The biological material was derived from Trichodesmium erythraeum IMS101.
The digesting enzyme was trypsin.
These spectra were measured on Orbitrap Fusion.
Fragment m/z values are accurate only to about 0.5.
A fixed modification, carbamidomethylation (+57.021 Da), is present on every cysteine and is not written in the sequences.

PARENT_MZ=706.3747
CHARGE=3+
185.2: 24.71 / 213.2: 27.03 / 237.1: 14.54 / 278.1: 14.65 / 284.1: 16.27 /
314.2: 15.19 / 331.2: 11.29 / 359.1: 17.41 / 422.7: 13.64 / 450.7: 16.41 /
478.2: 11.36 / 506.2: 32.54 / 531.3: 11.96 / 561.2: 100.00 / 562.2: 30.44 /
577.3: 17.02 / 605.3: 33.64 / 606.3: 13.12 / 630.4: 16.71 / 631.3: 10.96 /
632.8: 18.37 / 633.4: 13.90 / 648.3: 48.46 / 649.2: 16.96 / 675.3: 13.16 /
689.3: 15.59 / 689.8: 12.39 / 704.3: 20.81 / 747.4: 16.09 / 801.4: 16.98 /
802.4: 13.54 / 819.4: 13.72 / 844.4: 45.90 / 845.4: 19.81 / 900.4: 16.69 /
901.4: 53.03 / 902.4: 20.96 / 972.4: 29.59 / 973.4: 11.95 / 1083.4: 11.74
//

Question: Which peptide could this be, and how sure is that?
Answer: VLTPGGFFVVQAGPVSPGEMK
Estimated confidence: 0.99

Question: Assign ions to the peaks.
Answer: 278.1 y2, 561.2 y5, 648.3 y6, 747.4 y7, 844.4 y8, 422.7 y8^2, 901.4 y9, 972.4 y10, 213.2 b2, 314.2 b3, 819.4 b8, 630.4 y6-H2O, 801.4 b8-H2O, 900.4 b9-H2O, 185.2 a2, 562.2 y5+i, 649.2 y6+i, 845.4 y8+i, 973.4 y10+i

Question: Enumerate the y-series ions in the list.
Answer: y2, y5, y6, y7, y8, y9 and y10.